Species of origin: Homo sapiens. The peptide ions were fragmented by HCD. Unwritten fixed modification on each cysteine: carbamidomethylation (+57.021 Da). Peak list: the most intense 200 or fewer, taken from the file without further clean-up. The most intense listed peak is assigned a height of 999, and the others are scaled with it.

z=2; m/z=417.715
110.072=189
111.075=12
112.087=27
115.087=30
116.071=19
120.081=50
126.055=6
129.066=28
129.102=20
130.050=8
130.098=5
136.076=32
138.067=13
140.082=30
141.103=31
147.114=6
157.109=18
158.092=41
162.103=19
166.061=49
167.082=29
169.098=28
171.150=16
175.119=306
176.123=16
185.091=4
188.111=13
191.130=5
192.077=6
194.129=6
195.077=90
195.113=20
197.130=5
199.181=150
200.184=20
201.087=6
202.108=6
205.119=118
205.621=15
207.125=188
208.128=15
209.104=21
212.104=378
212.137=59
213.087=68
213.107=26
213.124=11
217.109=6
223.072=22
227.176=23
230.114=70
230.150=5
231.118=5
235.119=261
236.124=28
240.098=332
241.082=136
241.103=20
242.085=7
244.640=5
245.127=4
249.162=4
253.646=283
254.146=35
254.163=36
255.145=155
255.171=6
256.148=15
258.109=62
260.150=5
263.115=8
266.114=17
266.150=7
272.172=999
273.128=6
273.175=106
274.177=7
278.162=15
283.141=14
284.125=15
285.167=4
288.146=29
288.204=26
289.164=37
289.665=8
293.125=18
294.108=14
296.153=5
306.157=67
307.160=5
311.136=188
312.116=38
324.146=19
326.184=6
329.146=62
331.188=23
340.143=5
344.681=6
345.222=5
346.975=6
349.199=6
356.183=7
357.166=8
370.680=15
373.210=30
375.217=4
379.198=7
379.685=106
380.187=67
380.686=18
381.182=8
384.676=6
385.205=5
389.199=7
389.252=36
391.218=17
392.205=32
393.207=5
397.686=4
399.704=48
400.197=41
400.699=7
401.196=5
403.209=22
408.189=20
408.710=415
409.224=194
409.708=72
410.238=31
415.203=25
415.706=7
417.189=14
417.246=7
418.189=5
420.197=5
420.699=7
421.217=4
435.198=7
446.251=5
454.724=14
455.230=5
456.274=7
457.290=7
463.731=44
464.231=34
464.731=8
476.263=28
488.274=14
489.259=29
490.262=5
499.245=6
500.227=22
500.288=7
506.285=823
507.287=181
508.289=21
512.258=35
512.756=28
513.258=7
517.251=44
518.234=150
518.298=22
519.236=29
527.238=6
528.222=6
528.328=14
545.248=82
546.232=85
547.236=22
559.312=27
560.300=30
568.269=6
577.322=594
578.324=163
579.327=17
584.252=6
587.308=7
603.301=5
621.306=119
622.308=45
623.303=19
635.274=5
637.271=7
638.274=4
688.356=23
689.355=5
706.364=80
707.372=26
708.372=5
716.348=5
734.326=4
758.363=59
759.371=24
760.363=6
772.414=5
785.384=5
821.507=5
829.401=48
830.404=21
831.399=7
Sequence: QEAPHPR (confidence 99%)
PTMs: none | Chemical formula: C35H55N13O11 | Matched intensity: 65% | From protein: N-chimaerin (CHN1, P15882) | Location: 25-31 | Species: Homo sapiens | Precursor neutral mass: 833.415 Da
Assignments: immonium H at 110.072 | immonium H iso1 at 111.075 | immonium R-NH3 at 112.087 | internal AP-CO at 141.103 | y1-H2O at 157.109 | y1-NH3 at 158.092 | internal AP at 169.098 | y1 at 175.119 | y1 iso1 at 176.123 | internal EA at 201.087 | internal PH-CO at 207.125 | internal PH-CO iso1 at 208.128 | a2 at 230.114 | a2 iso1 at 231.118 | internal PH at 235.119 | internal PH iso1 at 236.124 | b2-H2O at 240.098 | b2-NH3 at 241.082 | b2-H2O iso1 at 241.103 | b2-NH3 iso1 at 242.085 | y4++ at 253.646 | y4++ iso1 at 254.146 | y2-H2O at 254.163 | y2-NH3 at 255.145 | y2-NH3 iso1 at 256.148 | b2 at 258.109 | y2 at 272.172 | b5-H2O++ at 273.128 | y2 iso1 at 273.175 | y2 iso2 at 274.177 | y5++ at 289.164 | y5++ iso1 at 289.665 | internal APH at 306.157 | internal APH iso1 at 307.160 | b3-H2O at 311.136 | b3 at 329.146 | y6-H2O++ at 344.681 | y3-H2O at 391.218 | y3-NH3 at 392.205 | y3-NH3 iso1 at 393.207 | internal APHP at 403.209 | b4-H2O at 408.189 | prec-H2O++ at 408.710 | internal EAPH at 435.198 | y4-H2O at 488.274 | y4-NH3 at 489.259 | y4-NH3 iso1 at 490.262 | y4 at 506.285 | y4 iso1 at 507.287 | y4 iso2 at 508.289 | b5-H2O at 545.248 | b5-NH3 at 546.232 | b5-NH3 iso1 at 547.236 | y5-NH3 at 560.300 | y5 at 577.322 | y5 iso1 at 578.324 | y5 iso2 at 579.327 | y6-H2O at 688.356 | y6-H2O iso1 at 689.355 | y6 at 706.364 | y6 iso1 at 707.372 | y6 iso2 at 708.372